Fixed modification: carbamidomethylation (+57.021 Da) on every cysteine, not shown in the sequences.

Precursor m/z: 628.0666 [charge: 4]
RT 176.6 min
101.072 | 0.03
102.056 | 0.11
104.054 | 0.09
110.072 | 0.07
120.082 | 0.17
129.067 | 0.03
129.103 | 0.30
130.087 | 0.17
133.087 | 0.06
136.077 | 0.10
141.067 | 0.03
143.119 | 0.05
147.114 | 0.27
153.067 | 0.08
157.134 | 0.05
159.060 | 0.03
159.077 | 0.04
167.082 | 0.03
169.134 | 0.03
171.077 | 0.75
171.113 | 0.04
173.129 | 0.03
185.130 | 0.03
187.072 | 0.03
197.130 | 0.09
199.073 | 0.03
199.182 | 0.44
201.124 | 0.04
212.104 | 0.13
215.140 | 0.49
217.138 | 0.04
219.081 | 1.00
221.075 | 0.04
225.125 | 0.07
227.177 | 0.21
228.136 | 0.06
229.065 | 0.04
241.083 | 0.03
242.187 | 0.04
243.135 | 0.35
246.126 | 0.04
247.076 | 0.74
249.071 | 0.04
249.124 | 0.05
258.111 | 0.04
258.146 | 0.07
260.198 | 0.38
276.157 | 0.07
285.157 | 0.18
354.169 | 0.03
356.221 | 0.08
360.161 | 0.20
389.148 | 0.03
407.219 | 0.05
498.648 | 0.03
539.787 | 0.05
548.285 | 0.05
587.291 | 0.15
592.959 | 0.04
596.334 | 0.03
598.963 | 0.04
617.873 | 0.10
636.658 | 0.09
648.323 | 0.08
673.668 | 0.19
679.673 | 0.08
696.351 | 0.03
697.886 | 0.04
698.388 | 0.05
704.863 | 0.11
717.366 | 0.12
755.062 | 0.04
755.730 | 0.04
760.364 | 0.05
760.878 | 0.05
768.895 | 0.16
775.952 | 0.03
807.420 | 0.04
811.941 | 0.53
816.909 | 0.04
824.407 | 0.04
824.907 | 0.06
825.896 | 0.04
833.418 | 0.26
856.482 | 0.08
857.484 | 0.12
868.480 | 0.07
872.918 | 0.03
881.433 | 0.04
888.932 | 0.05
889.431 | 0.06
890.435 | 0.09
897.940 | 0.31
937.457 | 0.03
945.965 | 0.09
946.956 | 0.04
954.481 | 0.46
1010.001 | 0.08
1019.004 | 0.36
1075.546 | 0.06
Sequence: DMLLELEEQLAESRRQYEEK (prob. 99%)
Mods: none; Elemental formula: C106H173N29O39S; Bond coverage: 12 of 19; Observed mass: 2508.237 Da
Peak labels:
| m/z | ion |
|---|---|
| 101.07 | immonium Q |
| 102.06 | immonium E |
| 104.05 | immonium M |
| 129.10 | y1-H2O |
| 130.09 | y1-NH3 |
| 136.08 | immonium Y |
| 147.11 | y1 |
| 157.13 | internal LA-CO |
| 185.13 | internal LA |
| 199.18 | internal LL-CO |
| 215.14 | internal LE-CO |
| 219.08 | a2 |
| 225.13 | internal LE-H2O |
| 227.18 | internal LL |
| 229.07 | b2-H2O |
| 243.14 | internal LE |
| 247.08 | b2 |
| 258.11 | internal EQ |
| 258.15 | y2-H2O |
| 276.16 | y2 |
| 356.22 | internal LLE |
| 360.16 | b3 |
| 548.29 | y8++ |
| 598.96 | y14+++ |
| 636.66 | y15+++ |
| 648.32 | y10++ |
| 679.67 | y16+++ |
| 696.35 | y11-NH3++ |
| 704.86 | y11++ |
| 717.37 | y17+++ |
| 755.06 | y18+++ |
| 768.90 | y12++ |
| 824.41 | y13-H2O++ |
| 824.91 | y13-NH3++ |
| 833.42 | y13++ |
| 888.93 | y14-H2O++ |
| 889.43 | y14-NH3++ |
| 897.94 | y14++ |
| 945.97 | y15-NH3++ |
| 954.48 | y15++ |
| 1010.00 | y16-H2O++ |
| 1019.00 | y16++ |
| 1075.55 | y17++ |

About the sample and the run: In terms of species, the sample is from Homo sapiens. Sample details: method: Q Exactive, LC-MS/MS. Protein cleavage by trypsin. Fragmented using HCD.